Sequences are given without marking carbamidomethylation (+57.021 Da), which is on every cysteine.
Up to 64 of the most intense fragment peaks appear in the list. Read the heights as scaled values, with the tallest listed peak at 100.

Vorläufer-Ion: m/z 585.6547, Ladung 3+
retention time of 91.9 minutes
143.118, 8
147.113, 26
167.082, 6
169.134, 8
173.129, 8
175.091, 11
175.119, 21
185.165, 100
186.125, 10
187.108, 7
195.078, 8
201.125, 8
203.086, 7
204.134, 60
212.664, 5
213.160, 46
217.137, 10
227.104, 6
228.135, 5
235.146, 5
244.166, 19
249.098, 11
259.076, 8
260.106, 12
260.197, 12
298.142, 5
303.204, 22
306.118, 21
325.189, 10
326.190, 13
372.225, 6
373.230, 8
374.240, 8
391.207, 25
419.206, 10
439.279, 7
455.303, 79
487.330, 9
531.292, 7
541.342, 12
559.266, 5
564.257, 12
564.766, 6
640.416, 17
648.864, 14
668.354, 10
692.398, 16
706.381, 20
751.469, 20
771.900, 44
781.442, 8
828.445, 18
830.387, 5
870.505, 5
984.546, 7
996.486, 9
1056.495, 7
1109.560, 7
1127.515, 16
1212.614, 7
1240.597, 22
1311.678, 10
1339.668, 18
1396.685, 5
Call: VLMDGVRPSSPEALVGK 99%
Mods: none
Chemical formula: C76H131N21O24S
Calculated monoisotopic mass: 1753.9397 Da
Precursor error: +1.5 ppm
Share of listed intensity explained: 47%
Cleavages seen: 10 of 16
Protein: Complement C3 (C3, P01026)
Residues: 306-322
Organism: Rattus norvegicus
Measured neutral mass: 1753.942 Da
Residues whose order the peaks leave open: G5-R7, P8-E12
Annotation:
ion	m/z
y1	147.113
a2	185.165
y2-H2O	186.125
y2-NH3	187.108
y2	204.134
b2	213.160
PE internal	227.104
y5++	244.166
PEA internal	298.142
y3	303.204
b3-H2O	326.190
y5	487.330
y13++	648.864
y14++	706.381
y15++	771.900
y16++	828.445
y10	984.546
a13	1311.678
b13	1339.668

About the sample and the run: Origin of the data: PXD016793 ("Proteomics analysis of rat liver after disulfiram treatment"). organism=Rattus norvegicus. Recorded for this sample: strain: Sprague-Dawley; material: liver; treatment: none (standard diet alone); dose: 0 mg/kg body weight; medium: standard diet; time: 12 weeks. Proteins were proteolysed with trypsin. Fragment spectra were generated by HCD and measured on Q Exactive.